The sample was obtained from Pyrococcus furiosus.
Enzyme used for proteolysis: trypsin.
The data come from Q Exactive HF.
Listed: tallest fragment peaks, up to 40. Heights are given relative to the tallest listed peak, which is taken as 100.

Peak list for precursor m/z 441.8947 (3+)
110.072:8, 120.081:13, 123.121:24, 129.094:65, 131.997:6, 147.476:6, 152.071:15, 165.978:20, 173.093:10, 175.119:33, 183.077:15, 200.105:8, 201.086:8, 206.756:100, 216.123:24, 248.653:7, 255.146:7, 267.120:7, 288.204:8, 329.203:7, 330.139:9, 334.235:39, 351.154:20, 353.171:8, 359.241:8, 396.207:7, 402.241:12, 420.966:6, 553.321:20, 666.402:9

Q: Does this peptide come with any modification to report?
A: None.

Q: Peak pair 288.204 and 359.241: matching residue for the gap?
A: The residue mass of alanine (A) is 71.037, which matches the gap of 71.037.

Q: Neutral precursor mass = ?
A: M = (m/z − 1.00728) × 3 = 1322.662 Da.

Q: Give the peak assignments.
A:
m/z 175.119: y1
m/z 288.204: y2
m/z 359.241: y3
m/z 248.653: y4²⁺
m/z 553.321: y5
m/z 666.402: y6
m/z 200.105: b2
m/z 183.077: b2-NH3
m/z 110.072: immonium H

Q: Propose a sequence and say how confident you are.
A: AQAEEEIGHALR [almost certain]